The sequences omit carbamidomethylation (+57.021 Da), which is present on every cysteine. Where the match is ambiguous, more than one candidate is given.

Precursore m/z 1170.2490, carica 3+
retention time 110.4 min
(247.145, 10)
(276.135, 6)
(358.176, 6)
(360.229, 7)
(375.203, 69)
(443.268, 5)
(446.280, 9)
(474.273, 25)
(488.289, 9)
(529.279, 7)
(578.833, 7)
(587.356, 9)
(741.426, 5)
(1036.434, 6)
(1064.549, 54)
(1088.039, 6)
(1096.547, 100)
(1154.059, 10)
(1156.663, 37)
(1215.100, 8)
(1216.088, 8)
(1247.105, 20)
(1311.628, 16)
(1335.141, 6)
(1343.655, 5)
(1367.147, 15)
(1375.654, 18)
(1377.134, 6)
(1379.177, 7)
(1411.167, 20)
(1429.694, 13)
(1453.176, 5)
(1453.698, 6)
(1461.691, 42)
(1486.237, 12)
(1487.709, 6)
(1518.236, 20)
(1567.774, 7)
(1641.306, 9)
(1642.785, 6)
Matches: {"VQFVITAQEWDPSFEEALM[Oxidation]DNPSLAFVRPR": "90%"}
Formula: C159H238N40O48S; Calculated mass: 3507.7133 Da; Precursor error: +3.4 ppm; Measured neutral mass: 3507.725 Da; Residues whose order the peaks leave open: V1-Q2, P12-D20, N21-R30
Annotated peaks:
* 1096.547 = y19++
* 375.203 = b3
* 1064.549 = y19-CH4SO++
* 1461.691 = y25++
* 1156.663 = y10
* 474.273 = b4
* 1411.167 = y24++
* 1518.236 = y26++
* 1247.105 = y21++
* 1375.654 = y23++
* 1311.628 = y22++
* 1367.147 = y23-NH3++
* 1429.694 = y25-CH4SO++
* 1486.237 = y26-CH4SO++
* 247.145 = internal FV
* 1154.059 = y20++
* 446.280 = a4
* 587.356 = b5
* 488.289 = internal QFVI
* 1641.306 = y28++
* 1215.100 = y21-CH4SO++
* 1379.177 = y24-CH4SO++
* 578.833 = y10++
* 1567.774 = y27++
* 360.229 = internal FVI
* 276.135 = internal QF
* 1088.039 = y19-NH3++
* 358.176 = b3-NH3
* 1343.655 = y23-CH4SO++
* 1453.176 = y25-NH3++
* 741.426 = b7-H2O

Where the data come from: Taxon: Homo sapiens. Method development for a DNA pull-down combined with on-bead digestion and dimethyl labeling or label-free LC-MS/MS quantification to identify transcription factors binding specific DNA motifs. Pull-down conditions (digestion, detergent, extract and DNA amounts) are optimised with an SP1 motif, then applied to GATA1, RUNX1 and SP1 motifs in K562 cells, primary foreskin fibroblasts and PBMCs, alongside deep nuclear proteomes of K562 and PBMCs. For digestion, trypsin was used. Ions fragmented via HCD.